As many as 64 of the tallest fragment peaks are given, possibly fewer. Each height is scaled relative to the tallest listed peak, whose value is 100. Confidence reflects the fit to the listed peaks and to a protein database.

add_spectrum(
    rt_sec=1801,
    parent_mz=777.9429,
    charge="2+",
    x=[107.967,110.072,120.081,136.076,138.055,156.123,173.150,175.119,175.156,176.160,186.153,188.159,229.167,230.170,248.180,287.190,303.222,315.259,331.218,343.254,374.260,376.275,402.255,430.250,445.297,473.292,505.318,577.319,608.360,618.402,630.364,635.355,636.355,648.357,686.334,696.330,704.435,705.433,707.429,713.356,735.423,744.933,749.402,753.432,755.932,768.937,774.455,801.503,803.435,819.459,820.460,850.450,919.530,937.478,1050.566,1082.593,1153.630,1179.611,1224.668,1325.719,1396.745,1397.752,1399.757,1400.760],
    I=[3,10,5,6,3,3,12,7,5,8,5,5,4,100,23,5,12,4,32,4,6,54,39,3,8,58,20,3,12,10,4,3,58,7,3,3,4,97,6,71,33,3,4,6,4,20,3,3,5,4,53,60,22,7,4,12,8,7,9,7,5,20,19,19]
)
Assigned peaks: y1 at 376.28, y2 at 505.32, y3 at 618.40, y4 at 705.43, y5 at 820.46, y6 at 919.53, y7 at 1082.59, y8 at 1153.63, y8^2 at 577.32, y9 at 1224.67, b1 at 331.22, b2 at 402.26, b3 at 473.29, b4 at 636.36, b5 at 735.42, b6 at 850.45, b7 at 937.48, b8 at 1050.57, b9 at 1179.61, y5-NH3 at 803.44, a1 at 303.22, a2 at 374.26, a3 at 445.30, a4 at 608.36, a5 at 707.43, parent-H2O^2 at 768.94, immonium Y at 136.08, cleaved tag at 230.17
Likeliest peptide: [+229.1629]-TAAYVN[+0.9840]SIEK[+229.1629]
Probability correct: 99%
Modifications: a TMT 6/10/11-plex tag on the N-terminus, deamidation on N6 and a TMT 6/10/11-plex tag on K10 | Molecular formula: C64[13C]8H117N13[15N]2O22 | Error: +0.4 ppm | Observed mass: 1553.871 Da

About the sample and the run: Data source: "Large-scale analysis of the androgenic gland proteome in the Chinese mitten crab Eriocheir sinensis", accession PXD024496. Biological source: Eriocheir sinensis. Experimental condition: material: androgenic gland. The digest was prepared with trypsin. Instrument = Q Exactive HF; fragmentation = HCD.